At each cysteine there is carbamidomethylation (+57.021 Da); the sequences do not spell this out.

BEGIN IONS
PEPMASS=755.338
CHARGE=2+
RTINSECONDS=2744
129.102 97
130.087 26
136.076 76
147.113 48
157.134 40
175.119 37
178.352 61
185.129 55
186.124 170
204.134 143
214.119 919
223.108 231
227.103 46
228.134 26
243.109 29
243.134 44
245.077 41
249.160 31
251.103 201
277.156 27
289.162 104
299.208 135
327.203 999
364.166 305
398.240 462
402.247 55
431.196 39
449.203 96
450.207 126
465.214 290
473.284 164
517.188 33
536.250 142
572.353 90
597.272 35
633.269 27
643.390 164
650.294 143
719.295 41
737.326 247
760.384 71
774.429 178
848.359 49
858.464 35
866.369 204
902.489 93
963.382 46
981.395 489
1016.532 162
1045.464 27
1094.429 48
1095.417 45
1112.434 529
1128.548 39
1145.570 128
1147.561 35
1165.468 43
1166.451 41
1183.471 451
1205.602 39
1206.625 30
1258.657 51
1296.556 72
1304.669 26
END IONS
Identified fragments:
| m/z | ion |
|---|---|
| 147.113 | y1 |
| 204.134 | y2 |
| 364.166 | y3 |
| 465.214 | y4 |
| 536.250 | y5 |
| 650.294 | y6 |
| 737.326 | y7 |
| 866.369 | y8 |
| 981.395 | y9 |
| 1112.434 | y10 |
| 1183.471 | y11 |
| 1296.556 | y12 |
| 214.119 | b2 |
| 327.203 | b3 |
| 398.240 | b4 |
| 1045.464 | b10 |
| 129.102 | y1-H2O |
| 130.087 | y1-NH3 |
| 633.269 | y6-NH3 |
| 848.359 | y8-H2O |
| 963.382 | y9-H2O |
| 1094.429 | y10-H2O |
| 1095.417 | y10-NH3 |
| 1165.468 | y11-H2O |
| 1166.451 | y11-NH3 |
| 186.124 | a2 |
| 299.208 | a3 |
| 157.134 | int LA-CO |
| 185.129 | int LA |
| 245.077 | int DE |
| 431.196 | int LAMD |
Peptide: (carb)-GILAMDESNATCGK (0.90)
Formula: C59H100N18O24S2
Calculated mass: 1508.6599 Da
Intensity explained: 71%
Cleavages seen: 12 of 13
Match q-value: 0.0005
Neutral mass: 1508.661 Da

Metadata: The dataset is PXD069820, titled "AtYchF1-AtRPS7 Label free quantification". Sample origin: Arabidopsis thaliana. Total protein from 11-day-old whole seedlings, chloroform-methanol precipitation, urea lysis, DTT/iodoacetamide, overnight tryptic digestion, C18 desalting; label-free LC-MS/MS on an Orbitrap Fusion Lumos. Conditions of this sample: material: whole seedlings; time: 11 days old. The digesting enzyme was trypsin. Run on Orbitrap Fusion Lumos, fragmented with HCD.